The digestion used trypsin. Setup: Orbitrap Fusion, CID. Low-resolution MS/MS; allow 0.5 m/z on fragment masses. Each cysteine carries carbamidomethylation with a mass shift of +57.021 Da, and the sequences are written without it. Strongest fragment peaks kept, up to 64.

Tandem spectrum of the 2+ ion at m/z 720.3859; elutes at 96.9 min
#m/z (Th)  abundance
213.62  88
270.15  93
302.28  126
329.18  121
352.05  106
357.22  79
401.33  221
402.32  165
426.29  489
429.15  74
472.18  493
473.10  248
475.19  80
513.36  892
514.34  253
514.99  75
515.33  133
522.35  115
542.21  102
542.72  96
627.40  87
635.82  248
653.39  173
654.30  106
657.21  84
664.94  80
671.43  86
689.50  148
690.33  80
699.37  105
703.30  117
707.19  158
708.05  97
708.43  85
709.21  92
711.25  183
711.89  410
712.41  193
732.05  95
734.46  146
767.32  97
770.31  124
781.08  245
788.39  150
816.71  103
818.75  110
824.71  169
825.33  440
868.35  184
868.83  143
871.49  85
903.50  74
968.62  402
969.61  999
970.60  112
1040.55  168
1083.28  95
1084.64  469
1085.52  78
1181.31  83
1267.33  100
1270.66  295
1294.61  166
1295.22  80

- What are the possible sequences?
  VAGEDPEDIILLR
Reliability: firm, 99%
Competing matches: none in contention

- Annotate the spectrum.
    472.18 b(5)+
  968.62 y(8)+
  401.33 y(3)+
  711.25 precursor-H2O++
  329.18 a(4)+
  542.21 y(9)++
  270.15 y(2)-H2O+
  627.40 y(5)+
  871.49 y(7)+
  357.22 b(4)+

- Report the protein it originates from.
  AAA+ ATPase domain-containing protein (AB1Y20_011111, A0AB34IND3), residues 2058 to 2070.

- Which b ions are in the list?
  b4 and b5.

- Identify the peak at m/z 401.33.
  The peak at m/z 401.33 is the ion y(3)+, which here means the last 3 residues (LLR), charge 1+.